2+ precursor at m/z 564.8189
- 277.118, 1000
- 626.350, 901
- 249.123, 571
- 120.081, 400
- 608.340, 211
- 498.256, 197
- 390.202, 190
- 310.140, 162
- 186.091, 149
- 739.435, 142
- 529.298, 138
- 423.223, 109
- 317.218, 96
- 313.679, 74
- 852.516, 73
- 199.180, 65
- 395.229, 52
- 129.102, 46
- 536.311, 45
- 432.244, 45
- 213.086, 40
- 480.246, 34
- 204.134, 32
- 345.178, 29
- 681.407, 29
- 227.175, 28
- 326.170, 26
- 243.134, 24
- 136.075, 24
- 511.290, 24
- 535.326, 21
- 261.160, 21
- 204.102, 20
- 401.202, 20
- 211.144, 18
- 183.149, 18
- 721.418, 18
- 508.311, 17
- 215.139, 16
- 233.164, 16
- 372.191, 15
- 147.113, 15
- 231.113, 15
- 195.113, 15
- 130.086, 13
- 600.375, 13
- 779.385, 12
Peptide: FEILPPDIGK
Conf.: near certain, 99%
Modified residues: none
Monoisotopic mass: 1127.6227 Da
Mass error: +0.5 ppm
Share of listed intensity explained: 87%
Cleavages seen: 8 of 9
Organism: Homo sapiens
Observed mass: 1127.623 Da
Residues whose order the peaks leave open: F1-E2
Peak identities: 277.118 [b2]; 626.350 [y6]; 249.123 [a2]; 120.081 [imm(F)]; 608.340 [y6-H2O]; 390.202 [b3]; 310.140 [int. PPD]; 739.435 [y7]; 529.298 [y5]; 423.223 [int. LPPD]; 317.218 [y3]; 313.679 [y6^2+]; 852.516 [y8]; 199.180 [int. IL-CO]; 129.102 [y1-H2O]; 432.244 [y4]; 213.086 [int. PD]; 480.246 [int. PPDIG]; 204.134 [y2]; 227.175 [int. IL]; 326.170 [int. PDI]; 243.134 [int. EI]; 511.290 [y5-H2O]; 211.144 [int. LP]; 183.149 [int. LP-CO]; 721.418 [y7-H2O]; 215.139 [int. EI-CO]; 372.191 [b3-H2O]; 147.113 [y1]; 195.113 [int. PP]; 130.086 [y1-NH3]

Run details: In terms of species, the sample is from Homo sapiens. The data were collected using HCD fragmentation.